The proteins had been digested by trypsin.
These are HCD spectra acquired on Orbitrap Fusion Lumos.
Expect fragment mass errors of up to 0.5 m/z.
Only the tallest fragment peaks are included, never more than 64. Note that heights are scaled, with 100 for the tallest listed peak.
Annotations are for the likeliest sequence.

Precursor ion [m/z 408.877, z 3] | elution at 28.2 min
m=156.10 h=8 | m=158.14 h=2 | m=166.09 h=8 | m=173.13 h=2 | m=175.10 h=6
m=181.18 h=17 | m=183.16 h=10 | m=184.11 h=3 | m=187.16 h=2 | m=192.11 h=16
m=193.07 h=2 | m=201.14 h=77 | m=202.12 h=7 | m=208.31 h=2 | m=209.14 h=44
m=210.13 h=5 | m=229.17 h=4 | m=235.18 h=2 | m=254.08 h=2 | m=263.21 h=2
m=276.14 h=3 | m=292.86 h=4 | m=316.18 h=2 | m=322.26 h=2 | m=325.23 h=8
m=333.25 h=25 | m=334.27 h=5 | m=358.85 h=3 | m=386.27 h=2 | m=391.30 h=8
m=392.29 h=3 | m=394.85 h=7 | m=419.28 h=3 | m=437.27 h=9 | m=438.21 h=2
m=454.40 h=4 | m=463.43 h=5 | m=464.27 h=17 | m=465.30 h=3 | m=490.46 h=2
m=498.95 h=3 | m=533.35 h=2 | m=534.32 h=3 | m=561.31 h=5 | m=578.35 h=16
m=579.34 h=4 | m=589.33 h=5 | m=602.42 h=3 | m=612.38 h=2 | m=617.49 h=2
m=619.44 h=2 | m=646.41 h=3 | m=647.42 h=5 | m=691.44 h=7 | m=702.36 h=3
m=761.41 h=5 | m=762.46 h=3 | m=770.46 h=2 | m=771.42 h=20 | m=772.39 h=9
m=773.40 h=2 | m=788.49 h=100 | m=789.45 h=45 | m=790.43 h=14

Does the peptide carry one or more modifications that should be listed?
Nope.

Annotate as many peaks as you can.
175.10 y1 +R
276.14 y2 +T
333.25 y3 +G
464.27 y4 +M
578.35 y5 +N
691.44 y6 +I
788.49 y7 +P
394.85 y7++
229.17 b2 +DI
437.27 b4 +AH
534.32 b5 +P
647.42 b6 +I
761.41 b7 +N
771.42 y7-NH3
419.28 b4-H2O
201.14 a2
438.21 b4 isotope
465.30 y4 isotope
579.34 y5 isotope
762.46 b7 isotope
772.39 y7-NH3 isotope
789.45 y7 isotope

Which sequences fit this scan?
DIAHPINMGTR 0.99

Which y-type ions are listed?
y1, y2, y3, y4, y5, y6 and y7.

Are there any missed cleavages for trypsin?
The peptide contains none.

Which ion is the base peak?
The peak at m/z 788.49 is assigned to y7, which represents the last 7 residues (PINMGTR), charge 1+.

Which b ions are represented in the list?
b2, b4, b5, b6 and b7.